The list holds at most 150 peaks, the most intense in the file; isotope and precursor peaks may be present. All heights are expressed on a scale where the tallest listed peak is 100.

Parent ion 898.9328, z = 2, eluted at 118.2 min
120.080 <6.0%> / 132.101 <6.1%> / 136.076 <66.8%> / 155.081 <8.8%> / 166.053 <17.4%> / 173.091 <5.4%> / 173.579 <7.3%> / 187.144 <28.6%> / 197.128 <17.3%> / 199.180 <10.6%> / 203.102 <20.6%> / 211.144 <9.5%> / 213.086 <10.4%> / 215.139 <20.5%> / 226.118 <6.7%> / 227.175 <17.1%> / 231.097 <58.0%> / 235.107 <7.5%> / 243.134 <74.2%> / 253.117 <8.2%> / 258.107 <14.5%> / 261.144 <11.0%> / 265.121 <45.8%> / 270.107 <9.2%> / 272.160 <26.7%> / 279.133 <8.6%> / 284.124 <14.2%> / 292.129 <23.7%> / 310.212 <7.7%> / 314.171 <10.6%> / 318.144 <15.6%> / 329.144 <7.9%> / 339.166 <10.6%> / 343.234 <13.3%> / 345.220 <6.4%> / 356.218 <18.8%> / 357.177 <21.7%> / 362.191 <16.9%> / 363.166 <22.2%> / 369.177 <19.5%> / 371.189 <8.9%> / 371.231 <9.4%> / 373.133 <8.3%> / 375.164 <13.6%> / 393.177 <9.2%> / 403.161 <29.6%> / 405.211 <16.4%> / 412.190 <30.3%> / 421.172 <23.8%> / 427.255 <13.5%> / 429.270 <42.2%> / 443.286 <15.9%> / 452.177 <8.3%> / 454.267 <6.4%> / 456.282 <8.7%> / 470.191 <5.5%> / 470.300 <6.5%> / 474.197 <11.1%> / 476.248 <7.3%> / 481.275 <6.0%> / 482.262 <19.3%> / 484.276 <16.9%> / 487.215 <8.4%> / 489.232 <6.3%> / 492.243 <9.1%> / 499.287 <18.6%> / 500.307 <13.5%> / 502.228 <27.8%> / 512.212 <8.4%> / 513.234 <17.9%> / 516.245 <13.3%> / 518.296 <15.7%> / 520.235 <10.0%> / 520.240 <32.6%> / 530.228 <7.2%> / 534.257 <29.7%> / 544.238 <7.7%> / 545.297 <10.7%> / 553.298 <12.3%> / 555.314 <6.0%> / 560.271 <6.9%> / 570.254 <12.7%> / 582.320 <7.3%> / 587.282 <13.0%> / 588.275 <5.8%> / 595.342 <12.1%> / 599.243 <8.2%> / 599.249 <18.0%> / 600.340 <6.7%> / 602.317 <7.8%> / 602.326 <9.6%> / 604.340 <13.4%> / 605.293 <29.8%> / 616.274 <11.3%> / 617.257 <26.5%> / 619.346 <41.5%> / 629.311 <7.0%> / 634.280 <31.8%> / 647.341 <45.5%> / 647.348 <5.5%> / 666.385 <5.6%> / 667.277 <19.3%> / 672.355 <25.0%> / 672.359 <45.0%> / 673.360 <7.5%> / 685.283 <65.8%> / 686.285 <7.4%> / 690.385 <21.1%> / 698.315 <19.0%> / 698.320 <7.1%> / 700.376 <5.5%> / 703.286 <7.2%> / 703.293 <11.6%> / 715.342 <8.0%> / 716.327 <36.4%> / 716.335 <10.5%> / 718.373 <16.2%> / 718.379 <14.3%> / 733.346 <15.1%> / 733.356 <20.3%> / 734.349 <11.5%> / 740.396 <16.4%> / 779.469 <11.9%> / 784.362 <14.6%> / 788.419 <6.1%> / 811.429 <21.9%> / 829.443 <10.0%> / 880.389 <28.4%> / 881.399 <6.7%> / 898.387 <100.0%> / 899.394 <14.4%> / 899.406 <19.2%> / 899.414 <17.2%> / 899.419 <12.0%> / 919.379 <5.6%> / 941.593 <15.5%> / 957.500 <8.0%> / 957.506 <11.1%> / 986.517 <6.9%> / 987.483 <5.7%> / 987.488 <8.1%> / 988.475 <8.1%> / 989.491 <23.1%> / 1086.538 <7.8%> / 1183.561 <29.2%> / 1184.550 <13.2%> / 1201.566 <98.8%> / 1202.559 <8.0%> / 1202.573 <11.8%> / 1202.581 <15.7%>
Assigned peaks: 132.101 [y1+ +L], 261.144 [y2+ +E], 362.191 [y3+ +T], 215.139 [b2+ +TI], 272.160 [b3+ +G], 371.231 [b4+ +V], 499.287 [b5+ +Q], 600.340 [b6+ +T], 829.443 [b9+ +GTA], 957.506 [b10+ +Q], 1086.538 [b11+ +E], 1201.566 [b12+ +D], 243.134 [y2-H2O+], 197.128 [b2-H2O+], 481.275 [b5-H2O+], 482.262 [b5-NH3+], 582.320 [b6-H2O+], 740.396 [b8-H2O+], 811.429 [b9-H2O+], 1183.561 [b12-H2O+], 1184.550 [b12-NH3+], 187.144 [a2+], 343.234 [a4+], 329.144 [int(AQE)], 373.133 [int(QED)], 136.076 [imm. Y], 1202.559 [b12+ iso1], 1202.573 [b12+ iso1]
Proposed peptide: TIGVQTGTAQEDYATEL
Reliability: 0.99
Next best: none
PTMs: none | Intensity explained: 23% | Cleavages seen: 12 of 16 | Measured neutral mass: 1795.851 Da | Cleavage: one end was not made by the enzyme

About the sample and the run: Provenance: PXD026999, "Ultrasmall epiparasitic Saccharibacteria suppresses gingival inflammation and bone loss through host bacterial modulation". Sample: Schaalia odontolytica. Digestion: trypsin. Tandem mass spectra were obtained on Orbitrap Fusion.